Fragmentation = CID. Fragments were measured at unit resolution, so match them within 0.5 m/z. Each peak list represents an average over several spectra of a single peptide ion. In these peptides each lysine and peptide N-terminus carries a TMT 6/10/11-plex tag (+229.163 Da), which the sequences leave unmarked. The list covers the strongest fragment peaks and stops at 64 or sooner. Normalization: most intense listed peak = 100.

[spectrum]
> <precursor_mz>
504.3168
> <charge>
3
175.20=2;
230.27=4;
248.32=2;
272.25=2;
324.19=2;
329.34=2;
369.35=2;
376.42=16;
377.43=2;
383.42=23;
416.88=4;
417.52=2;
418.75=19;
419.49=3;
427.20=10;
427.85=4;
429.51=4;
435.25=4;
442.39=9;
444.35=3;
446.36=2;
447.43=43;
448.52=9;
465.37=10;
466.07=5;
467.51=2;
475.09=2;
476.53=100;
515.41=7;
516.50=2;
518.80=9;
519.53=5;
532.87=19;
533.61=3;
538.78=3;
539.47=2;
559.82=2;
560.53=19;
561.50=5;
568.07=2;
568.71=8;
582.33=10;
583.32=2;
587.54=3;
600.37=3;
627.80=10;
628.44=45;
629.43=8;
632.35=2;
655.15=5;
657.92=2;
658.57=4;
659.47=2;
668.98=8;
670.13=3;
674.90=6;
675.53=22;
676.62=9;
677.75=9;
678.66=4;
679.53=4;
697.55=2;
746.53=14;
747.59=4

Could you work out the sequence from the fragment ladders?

The precursor sits at m/z 504.3168 with charge 3+, so the neutral mass is 1509.929 Da.

The y series goes from the C-terminus, and its starting value is water plus a proton (19.018):
y1 376.42: +357.40 = K(+229.16)
y2 447.43: +71.01 = A
y3 560.53: +113.10 = L/I
y4 675.53: +115.00 = D
y5 746.53: +71.00 = A
From the last y ion to the intact peptide (MH+): 764.41 = a gap that this step does not resolve

We read the b series from the N-terminus, starting from a proton (1.007):
b2 444.35: +443.34 = a gap that could be D + V, or L/I + T, after taking off the terminal +229.16
b3 515.41: +71.06 = A
b4 628.44: +113.03 = L/I

b 628.44 plus y 746.53 differs from the neutral mass plus two protons by 136.97 = H

Result: {443.34}ALHADLAK, incomplete where a mass is shown. I and L are not distinguished.

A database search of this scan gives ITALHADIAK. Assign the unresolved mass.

Gap 443.34 -> (+229.16)-IT (443.295)
Calculated mass 1509.928 Da; observed 1509.929 Da.

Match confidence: 0.99
Annotated peaks: 376.42 [y1], 377.43 [y1 iso1], 383.42 [b5^2], 418.75 [b6^2], 442.39 [y6^2], 444.35 [b2], 447.43 [y2], 448.52 [y2 iso1], 476.53 [b7^2], 515.41 [b3], 516.50 [b3 iso1], 532.87 [b8^2], 560.53 [y3], 561.50 [y3 iso1], 628.44 [b4], 629.43 [b4 iso1], 675.53 [y4], 676.62 [y4 iso1], 746.53 [y5]